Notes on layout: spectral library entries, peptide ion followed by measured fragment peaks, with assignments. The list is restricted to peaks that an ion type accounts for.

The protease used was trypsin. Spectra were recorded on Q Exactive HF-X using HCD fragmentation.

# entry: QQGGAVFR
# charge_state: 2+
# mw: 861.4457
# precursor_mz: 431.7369
|| mz || RelativeIntensity || Ion ||
|| 422.730 || 1.00 || precursor-H2O^2 ||
|| 322.191 || 0.35 || y2 ||
|| 175.121 || 0.30 || y1 ||
|| 421.261 || 0.24 || y3 ||
|| 734.404 || 0.18 || y7 ||
|| 101.073 || 0.17 || a1 ||
|| 129.068 || 0.11 || internal-GA ||
|| 606.343 || 0.11 || y6 ||
|| 243.112 || 0.09 || internal-QGG ||
|| 305.165 || 0.09 || y2-NH3 ||
|| 120.083 || 0.08 || F immonium ||
|| 523.269 || 0.07 || b6-H2O ||
|| 425.184 || 0.05 || b5-NH3 ||
|| 424.199 || 0.05 || b5-H2O ||
|| 158.095 || 0.05 || y1-NH3 ||
|| 240.100 || 0.05 || b2-NH3 ||
|| 524.257 || 0.04 || b6-NH3 ||
|| 239.117 || 0.03 || b2-H2O ||
|| 186.090 || 0.03 || internal-QG ||
|| 589.317 || 0.03 || y6-NH3 ||
|| 295.161 || 0.02 || y6-NH3^2 ||
|| 670.340 || 0.02 || b7-H2O ||
|| 112.089 || 0.02 || R-NH3 immonium ||
|| 404.235 || 0.02 || y3-NH3 ||
|| 257.129 || 0.01 || b2 ||
|| 303.676 || 0.01 || y6^2 ||
//
Confidence: confident

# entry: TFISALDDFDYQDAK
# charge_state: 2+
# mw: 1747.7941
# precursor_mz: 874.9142
|| mz || RelativeIntensity || Ion ||
|| 249.126 || 1.00 || b2 ||
|| 221.131 || 0.77 || a2 ||
|| 1387.618 || 0.41 || y12 ||
|| 1116.460 || 0.39 || y9 ||
|| 1229.547 || 0.30 || y10 ||
|| 1300.585 || 0.19 || y11 ||
|| 201.126 || 0.18 || y2-NH3 ||
|| 624.307 || 0.17 || y5 ||
|| 120.082 || 0.15 || F immonium ||
|| 1001.435 || 0.15 || y8 ||
|| 362.212 || 0.12 || b3 ||
|| 886.400 || 0.12 || y7 ||
|| 461.240 || 0.11 || y4 ||
|| 1500.701 || 0.10 || y13 ||
|| 333.180 || 0.10 || y3 ||
|| 739.329 || 0.09 || y6 ||
|| 254.153 || 0.09 || internal-ISA-H2O ||
|| 218.153 || 0.09 || y2 ||
|| 147.115 || 0.09 || y1 ||
|| 136.077 || 0.08 || Y immonium ||
|| 272.164 || 0.07 || internal-ISA ||
|| 101.073 || 0.07 || Q immonium ||
|| 520.284 || 0.07 || b5 ||
|| 129.104 || 0.06 || y1-H2O ||
|| 431.236 || 0.06 || b4-H2O ||
|| 449.246 || 0.06 || b4 ||
//
Confidence: confident